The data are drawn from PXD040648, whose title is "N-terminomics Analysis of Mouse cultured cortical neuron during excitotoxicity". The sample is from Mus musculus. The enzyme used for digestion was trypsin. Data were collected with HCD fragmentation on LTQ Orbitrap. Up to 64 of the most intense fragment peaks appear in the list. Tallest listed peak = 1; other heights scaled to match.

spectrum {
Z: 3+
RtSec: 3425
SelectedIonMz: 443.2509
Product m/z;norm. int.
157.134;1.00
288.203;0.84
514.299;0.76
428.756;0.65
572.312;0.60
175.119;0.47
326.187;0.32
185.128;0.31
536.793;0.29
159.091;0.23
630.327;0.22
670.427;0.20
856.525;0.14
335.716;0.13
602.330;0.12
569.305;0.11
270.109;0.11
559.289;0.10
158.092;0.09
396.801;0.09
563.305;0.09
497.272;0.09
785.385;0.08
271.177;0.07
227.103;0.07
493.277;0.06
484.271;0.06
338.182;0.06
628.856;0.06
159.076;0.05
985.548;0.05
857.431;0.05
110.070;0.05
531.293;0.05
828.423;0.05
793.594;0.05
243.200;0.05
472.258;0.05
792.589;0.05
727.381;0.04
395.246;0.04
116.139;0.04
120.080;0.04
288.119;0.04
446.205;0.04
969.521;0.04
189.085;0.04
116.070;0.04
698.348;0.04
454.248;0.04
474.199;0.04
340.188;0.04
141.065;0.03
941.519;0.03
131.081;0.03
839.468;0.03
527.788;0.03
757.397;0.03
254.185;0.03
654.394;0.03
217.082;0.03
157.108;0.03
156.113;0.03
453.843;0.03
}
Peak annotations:
131.081 → AS-CO internal
141.065 → AS-H2O internal
157.108 → y1-H2O
157.134 → a2
158.092 → y1-NH3
159.076 → AS internal
159.091 → immonium W
175.119 → y1
185.128 → b2
189.085 → SE-CO internal
217.082 → SE internal
227.103 → PE internal
254.185 → K[Dimethyl]P internal
270.109 → ASE-H2O internal
271.177 → y2-NH3
288.119 → ASE internal
288.203 → y2
335.716 → y5^2
340.188 → PEI internal
428.756 → y6^2
454.248 → EWK[Dimethyl]-H2O internal
472.258 → EWK[Dimethyl] internal
474.199 → ASEW internal
484.271 → y7-H2O^2
493.277 → y7^2
497.272 → y4-NH3
514.299 → y4
527.788 → y8-H2O^2
536.793 → y8^2
559.289 → SEWK[Dimethyl] internal
563.305 → y9-H2O^2
569.305 → EWK[Dimethyl]P internal
572.312 → y9^2
628.856 → y10^2
670.427 → y5
985.548 → y7
Leading candidate: ALASEWK[Dimethyl]PEIR
Conf.: probable, 90%
Molecular formula: C61H98N16O17; Monoisotopic mass: 1326.7296 Da; Share of listed intensity explained: 78%; Cleavages seen: 9 of 10; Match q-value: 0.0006; Source protein: Neural cell adhesion molecule 1 (Ncam1, P13595)